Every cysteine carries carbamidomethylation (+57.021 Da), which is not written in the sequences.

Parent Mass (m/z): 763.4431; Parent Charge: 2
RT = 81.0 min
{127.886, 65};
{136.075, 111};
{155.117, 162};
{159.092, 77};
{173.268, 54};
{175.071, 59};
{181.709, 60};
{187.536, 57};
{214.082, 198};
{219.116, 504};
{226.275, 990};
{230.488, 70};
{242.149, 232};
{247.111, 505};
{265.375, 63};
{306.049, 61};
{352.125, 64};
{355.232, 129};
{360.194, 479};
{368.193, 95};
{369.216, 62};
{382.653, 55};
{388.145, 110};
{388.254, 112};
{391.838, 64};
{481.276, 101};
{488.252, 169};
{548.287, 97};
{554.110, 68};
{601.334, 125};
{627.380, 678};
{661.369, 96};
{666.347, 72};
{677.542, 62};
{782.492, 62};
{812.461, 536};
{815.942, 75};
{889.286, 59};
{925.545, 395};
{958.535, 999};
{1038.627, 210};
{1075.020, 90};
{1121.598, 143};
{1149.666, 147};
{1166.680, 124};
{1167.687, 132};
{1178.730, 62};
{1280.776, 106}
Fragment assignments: 388.254 -> y3 +QLK, 627.380 -> y6 +PAA, 812.461 -> y8 +GQ, 925.545 -> y9 +L, 1038.627 -> y10 +L, 1166.680 -> y11 +Q, 247.111 -> b2 +M(ox)V, 360.194 -> b3 +L, 488.252 -> b4 +Q, 601.334 -> b5 +L, 1149.666 -> y11-NH3, 1121.598 -> b11-NH3, 219.116 -> a2, 242.149 -> internal-LQ, 355.232 -> internal-LQL, 368.193 -> internal-QPAA, 481.276 -> internal-PAAQL, 1167.687 -> y11 13C
Best candidate: M(ox)VLQLLGQPAAQLK
Certainty: very high, 99%
Not ruled out: -
Precursor mass error: +1.2 ppm
Cleavages seen: 7 of 13
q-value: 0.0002
Protein: Uncharacterized protein (CHLRE_06g301450v5, A0A2K3DR01)
Taxon: Chlamydomonas reinhardtii

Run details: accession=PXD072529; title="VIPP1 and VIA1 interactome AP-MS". The study's record names Synechocystis sp. PCC 6803 and Chlamydomonas reinhardtii. The digestion used trypsin. Fragmentation was done with HCD.